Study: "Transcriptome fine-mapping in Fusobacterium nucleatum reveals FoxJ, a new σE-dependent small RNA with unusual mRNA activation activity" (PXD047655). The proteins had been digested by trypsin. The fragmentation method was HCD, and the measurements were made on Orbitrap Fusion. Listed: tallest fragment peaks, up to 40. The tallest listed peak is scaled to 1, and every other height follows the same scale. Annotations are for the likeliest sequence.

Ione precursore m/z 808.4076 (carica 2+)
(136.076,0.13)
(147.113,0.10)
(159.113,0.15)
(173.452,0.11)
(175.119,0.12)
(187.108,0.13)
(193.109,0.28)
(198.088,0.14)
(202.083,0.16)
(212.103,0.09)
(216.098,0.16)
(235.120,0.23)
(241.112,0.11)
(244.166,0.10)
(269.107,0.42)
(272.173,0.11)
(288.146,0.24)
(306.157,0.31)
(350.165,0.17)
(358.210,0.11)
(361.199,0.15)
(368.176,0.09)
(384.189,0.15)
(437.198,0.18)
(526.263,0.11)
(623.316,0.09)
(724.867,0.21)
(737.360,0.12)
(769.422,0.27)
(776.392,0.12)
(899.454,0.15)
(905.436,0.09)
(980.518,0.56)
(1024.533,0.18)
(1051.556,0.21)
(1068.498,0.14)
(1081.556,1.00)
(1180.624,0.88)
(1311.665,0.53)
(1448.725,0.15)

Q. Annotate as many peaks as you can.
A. 136.076: Y immonium | 147.113: y1 | 159.113: a2 | 187.108: b2 | 244.166: y2 | 358.210: y3 | 384.189: b4-H2O | 526.263: int PSNIN | 623.316: int PNPSNI | 769.422: y7 | 980.518: y9 | 1051.556: y10

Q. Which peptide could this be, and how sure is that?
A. SVNTYAPNPSNINPK
Match confidence: 99%
Alternative assignments: nothing close

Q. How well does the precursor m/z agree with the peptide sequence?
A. Theory gives m/z 808.4074; the error is then +0.3 ppm.